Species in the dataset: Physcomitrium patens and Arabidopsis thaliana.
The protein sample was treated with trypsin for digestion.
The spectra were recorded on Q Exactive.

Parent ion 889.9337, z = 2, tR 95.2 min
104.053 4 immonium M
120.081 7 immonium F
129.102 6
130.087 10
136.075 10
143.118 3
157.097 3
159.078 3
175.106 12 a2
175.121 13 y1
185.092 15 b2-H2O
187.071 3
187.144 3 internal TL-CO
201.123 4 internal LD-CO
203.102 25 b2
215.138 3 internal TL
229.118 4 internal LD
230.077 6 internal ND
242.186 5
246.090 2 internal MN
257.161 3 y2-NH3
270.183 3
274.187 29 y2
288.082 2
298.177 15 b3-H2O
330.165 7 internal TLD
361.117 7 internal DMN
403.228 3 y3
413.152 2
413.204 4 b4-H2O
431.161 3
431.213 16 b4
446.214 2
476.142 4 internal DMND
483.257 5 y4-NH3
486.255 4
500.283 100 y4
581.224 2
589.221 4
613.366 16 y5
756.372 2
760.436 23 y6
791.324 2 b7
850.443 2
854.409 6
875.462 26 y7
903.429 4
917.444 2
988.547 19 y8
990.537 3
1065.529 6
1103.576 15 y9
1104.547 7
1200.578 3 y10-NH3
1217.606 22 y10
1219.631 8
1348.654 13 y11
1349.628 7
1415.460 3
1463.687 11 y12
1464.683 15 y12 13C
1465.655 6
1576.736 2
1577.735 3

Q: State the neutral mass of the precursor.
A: 1777.853 Da, i.e. (m/z − 1.00728) × 2.

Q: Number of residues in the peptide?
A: 15 residues long.

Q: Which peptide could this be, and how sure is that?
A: TTLDMNDLDFIPEVR [confident, 99%]

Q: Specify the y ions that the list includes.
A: y1, y2, y3, y4, y5, y6, y7, y8, y9, y10, y11 and y12.

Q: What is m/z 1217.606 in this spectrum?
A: What appears at m/z 1217.606 is y10, namely the last 10 residues (NDLDFIPEVR), charge 1+.